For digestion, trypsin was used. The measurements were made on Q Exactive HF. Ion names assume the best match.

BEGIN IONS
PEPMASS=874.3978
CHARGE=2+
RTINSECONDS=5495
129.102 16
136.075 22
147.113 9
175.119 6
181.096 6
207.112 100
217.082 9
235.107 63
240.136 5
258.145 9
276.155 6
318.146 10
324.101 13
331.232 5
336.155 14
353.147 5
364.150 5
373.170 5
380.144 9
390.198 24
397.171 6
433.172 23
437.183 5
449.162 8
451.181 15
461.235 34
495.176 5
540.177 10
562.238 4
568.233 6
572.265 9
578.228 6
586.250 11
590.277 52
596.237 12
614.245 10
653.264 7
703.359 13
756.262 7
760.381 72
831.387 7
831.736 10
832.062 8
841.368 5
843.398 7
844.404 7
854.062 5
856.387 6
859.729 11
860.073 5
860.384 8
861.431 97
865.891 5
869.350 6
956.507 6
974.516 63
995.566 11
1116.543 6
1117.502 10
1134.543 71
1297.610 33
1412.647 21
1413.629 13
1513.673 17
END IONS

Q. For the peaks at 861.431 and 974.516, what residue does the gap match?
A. A difference of 113.085 is observed; it matches leucine or isoleucine (L/I), residue mass 113.084.

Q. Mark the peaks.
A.
147.113	y1
276.155	y2
390.198	y3
461.235	y4
590.277	y5
703.359	y6
760.381	y7
861.431	y8
974.516	y9
1134.543	y10
1297.610	y11
1412.647	y12
1513.673	y13
235.107	b2
336.155	b3
451.181	b4
614.245	b5
129.102	y1-H2O
258.145	y2-H2O
373.170	y3-NH3
572.265	y5-H2O
844.404	y8-NH3
956.507	y9-H2O
1116.543	y10-H2O
318.146	b3-H2O
433.172	b4-H2O
596.237	b5-H2O
756.262	b6-H2O
869.350	b7-H2O
207.112	a2
586.250	a5
217.082	int(TD)
324.101	int(YC(cam))
364.150	int(FTD)
380.144	int(TDY)
437.183	int(YC(cam)L)
540.177	int(TDYC(cam))
136.075	Y immonium

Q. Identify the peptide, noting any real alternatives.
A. SFTDYC(cam)LTGIEANEK (99%)

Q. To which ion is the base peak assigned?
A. m/z 207.112 is a2: the first 2 residues (SF), charge 1+, minus CO.

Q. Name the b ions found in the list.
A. b2, b3, b4 and b5.

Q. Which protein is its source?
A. Aspartate ammonia-lyase (BATR1942_10070, A0ABM5LYH3), residues 385 to 399.

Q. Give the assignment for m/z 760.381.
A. Ion: y7. m/z: 760.381. Corresponds to the last 7 residues (GIEANEK), charge 1+.